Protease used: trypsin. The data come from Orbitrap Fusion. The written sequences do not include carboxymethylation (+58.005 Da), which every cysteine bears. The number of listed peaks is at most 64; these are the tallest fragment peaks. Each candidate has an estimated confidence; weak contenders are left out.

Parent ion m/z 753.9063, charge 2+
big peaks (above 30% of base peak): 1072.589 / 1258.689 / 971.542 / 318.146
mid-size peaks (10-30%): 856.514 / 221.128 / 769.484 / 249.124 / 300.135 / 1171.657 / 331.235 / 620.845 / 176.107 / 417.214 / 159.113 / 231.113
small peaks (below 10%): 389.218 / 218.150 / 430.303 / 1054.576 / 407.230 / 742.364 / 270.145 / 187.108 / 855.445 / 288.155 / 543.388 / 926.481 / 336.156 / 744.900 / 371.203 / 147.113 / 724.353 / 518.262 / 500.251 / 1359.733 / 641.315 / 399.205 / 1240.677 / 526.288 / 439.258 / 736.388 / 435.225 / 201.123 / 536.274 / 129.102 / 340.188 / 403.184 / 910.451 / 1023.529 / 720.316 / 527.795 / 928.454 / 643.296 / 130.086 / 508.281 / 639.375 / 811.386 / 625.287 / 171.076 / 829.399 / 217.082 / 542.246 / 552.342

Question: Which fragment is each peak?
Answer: 147.113 [y1], 218.150 [y2], 331.235 [y3], 430.303 [y4], 543.388 [y5], 769.484 [y7], 856.514 [y8], 971.542 [y9], 1072.589 [y10], 1171.657 [y11], 1258.689 [y12], 1359.733 [y13], 249.124 [b2], 336.156 [b3], 435.225 [b4], 536.274 [b5], 129.102 [y1-H2O], 130.086 [y1-NH3], 201.123 [y2-NH3], 1054.576 [y10-H2O], 527.795 [y10-H2O²⁺], 1240.677 [y12-H2O], 620.845 [y12-H2O²⁺], 231.113 [b2-H2O], 318.146 [b3-H2O], 417.214 [b4-H2O], 518.262 [b5-H2O], 720.316 [b7-H2O], 221.128 [a2], 407.230 [a4], 508.281 [a5], 744.900 [parent-H2O²⁺], 159.113 [internal SV-CO], 187.108 [internal SV], 217.082 [internal TD], 270.145 [internal TSV-H2O], 288.155 [internal TSV], 340.188 [internal PEL], 403.184 [internal SVTD], 439.258 [internal PELV], 552.342 [internal PELVL]

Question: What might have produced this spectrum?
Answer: FTSVTDSPELVLAK (very strong, 99%)

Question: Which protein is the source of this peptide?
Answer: Nebulin isoform 3 (A0A481BBQ7), residues 2913 to 2926 (other genes whose proteins hold it: 42).

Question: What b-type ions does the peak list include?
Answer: b2, b3, b4 and b5.